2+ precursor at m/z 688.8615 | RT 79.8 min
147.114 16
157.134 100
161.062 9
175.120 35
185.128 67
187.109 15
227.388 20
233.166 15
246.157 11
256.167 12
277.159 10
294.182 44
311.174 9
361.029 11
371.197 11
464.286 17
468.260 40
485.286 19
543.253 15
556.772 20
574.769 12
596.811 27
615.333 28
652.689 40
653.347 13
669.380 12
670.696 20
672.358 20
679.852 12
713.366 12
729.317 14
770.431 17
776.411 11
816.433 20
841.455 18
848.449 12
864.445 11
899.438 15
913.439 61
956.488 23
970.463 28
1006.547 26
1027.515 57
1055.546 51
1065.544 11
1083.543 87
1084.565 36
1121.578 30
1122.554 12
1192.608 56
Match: ALADAAREN(deam)GLKF
Confidence in the match: 0.98
Modifications: deamidation on N9
Molecular formula: C60H97N17O20
Explained intensity: 52%
Cleavages seen: 10 of 12
Organism: Streptococcus pneumoniae
Observed mass: 1375.708 Da
Order taken from the database: E8-N9, K12-F13
Matched peaks: 157.134 (a2), 1083.543 (b11), 185.128 (b2), 913.439 (b9), 1192.608 (y11), 294.182 (y2), 468.260 (y8 2+), 1121.578 (y10), 970.463 (b10), 596.811 (y11 2+), 1006.547 (y9), 464.286 (y4), 653.347 (y12 2+), 669.380 (b7), 256.167 (b3), 679.852 (precursor-H2O 2+), 371.197 (b4), 864.445 (y7), 1065.544 (b11-H2O), 277.159 (y2-NH3)

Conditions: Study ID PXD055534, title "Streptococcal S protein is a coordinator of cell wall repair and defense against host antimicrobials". Sampled organism(s): Streptococcus pneumoniae D39. Peptides were generated by digestion with trypsin. The experiment used Orbitrap Exploris 480 as its mass spectrometer.